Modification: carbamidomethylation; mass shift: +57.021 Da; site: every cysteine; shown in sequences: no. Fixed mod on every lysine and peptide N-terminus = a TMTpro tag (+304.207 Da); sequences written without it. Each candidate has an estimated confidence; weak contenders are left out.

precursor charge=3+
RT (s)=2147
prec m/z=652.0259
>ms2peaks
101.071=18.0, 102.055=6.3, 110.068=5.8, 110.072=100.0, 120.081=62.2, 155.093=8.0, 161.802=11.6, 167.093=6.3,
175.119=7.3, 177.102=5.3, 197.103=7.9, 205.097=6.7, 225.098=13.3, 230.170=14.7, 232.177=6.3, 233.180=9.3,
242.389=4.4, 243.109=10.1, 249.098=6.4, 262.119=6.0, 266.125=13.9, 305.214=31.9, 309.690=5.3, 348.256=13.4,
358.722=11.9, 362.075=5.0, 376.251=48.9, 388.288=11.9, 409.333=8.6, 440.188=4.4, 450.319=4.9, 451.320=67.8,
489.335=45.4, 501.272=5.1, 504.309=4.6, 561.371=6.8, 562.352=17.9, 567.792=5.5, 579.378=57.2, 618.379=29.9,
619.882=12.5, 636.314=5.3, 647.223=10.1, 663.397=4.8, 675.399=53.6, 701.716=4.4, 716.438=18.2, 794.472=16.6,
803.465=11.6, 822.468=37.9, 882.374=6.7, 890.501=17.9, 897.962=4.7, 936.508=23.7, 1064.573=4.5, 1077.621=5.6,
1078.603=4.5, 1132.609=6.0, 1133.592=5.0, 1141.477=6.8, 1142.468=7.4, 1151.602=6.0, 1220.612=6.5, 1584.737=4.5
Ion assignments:
y1 +K 451.320
y2 +Q 579.378
y3 +H 716.438
y3(2+) 358.722
y4 +S 803.465
y5 +S 890.501
y7 +NQ 1132.609
b1 +A 376.251
b2 +I 489.335
b3 +E 618.379
b4 +G 675.399
b5 +F 822.468
b6 +N 936.508
b7 +Q 1064.573
b8 +S 1151.602
y2-18 561.371
y2-17 562.352
y6-17(2+) 501.272
b8-18 1133.592
b9-18 1220.612
a1 348.256
a5 794.472
GF-28 internal 177.102
SH-28 internal 197.103
GF internal 205.097
SH internal 225.098
NQ internal 243.109
FN internal 262.119
HQ internal 266.125
QSSH internal 440.188
immonium Q 101.071
immonium E 102.055
immonium H 110.072
immonium F 120.081
whole tag 305.214
What it could be:
1. AIEGFNQSSHQK [very high, 99%]
Modifications: only the fixed ones | Formula: C73[13C]14H138N20[15N]4O26 | Calculated monoisotopic mass: 1953.0565 Da | Precursor mass error: -0.3 ppm | Bond coverage: 11 of 11 | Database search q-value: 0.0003 | Taxon: Homo sapiens

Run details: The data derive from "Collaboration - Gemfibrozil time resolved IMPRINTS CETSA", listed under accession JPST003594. Species of origin: Homo sapiens. Conditions of this sample: strain: PC3; fraction: 12. The peptides come from proteins digested with trypsin. Acquired on Q Exactive with HCD.